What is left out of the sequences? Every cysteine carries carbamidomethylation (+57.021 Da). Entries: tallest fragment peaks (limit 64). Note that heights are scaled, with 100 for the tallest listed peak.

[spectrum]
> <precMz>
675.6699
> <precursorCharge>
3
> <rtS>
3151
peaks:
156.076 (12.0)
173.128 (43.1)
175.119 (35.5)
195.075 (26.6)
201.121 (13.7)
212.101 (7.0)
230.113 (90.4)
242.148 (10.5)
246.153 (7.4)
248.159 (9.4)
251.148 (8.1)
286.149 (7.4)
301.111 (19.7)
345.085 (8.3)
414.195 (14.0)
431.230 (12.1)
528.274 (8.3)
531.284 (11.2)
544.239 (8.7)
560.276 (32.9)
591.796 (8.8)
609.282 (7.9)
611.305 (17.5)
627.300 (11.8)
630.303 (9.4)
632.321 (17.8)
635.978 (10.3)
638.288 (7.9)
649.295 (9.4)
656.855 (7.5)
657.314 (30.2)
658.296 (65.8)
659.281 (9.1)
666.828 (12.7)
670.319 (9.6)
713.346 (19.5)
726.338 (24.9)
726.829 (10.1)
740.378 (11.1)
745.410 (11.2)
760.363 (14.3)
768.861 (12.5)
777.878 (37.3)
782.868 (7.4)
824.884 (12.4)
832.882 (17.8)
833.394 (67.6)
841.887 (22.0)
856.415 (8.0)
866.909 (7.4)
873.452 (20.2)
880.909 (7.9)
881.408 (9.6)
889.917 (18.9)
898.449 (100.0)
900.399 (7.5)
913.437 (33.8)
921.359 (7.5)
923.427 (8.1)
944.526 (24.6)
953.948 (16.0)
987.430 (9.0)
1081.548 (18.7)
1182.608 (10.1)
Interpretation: TQLQENETHAQLTNLER, probability 0.99
Share of listed intensity explained: 38%; Bonds covered: 8 of 16; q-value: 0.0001; Residues whose order the peaks leave open: T1-Q2, L3-Q4, N6-E7, T8-H9, A10-Q11, L12-T13, N14-E16
Fragment assignments: {"y1": 175.119, "b2-H2O": 212.101, "b2": 230.113, "y2-H2O": 286.149, "y4": 531.284, "y12(2+)": 713.346, "y6": 745.410, "y13-H2O(2+)": 768.861, "y13(2+)": 777.878, "y14-NH3(2+)": 833.394, "y15(2+)": 898.449, "y8": 944.526, "y16-NH3(2+)": 953.948, "y10": 1182.608}

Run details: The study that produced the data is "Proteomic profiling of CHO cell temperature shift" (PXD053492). The specimen is from Cricetulus griseus. Cells were lysed in RIPA buffer with sonication, then digested with trypsin by semi-automated SP3. Peptides were separated by nano C18 reversed-phase LC with a 150 min gradient and analysed by Orbitrap DDA (top 20 HCD) in positive mode. Conditions of this sample: strain: CHO-K1 (monoclonal antibody producing); material: cells; medium: SFM-II; treatment: 37 °C (no shift). The peptides come from proteins digested with trypsin. Spectra were acquired by HCD fragmentation; the instrument was Orbitrap Eclipse.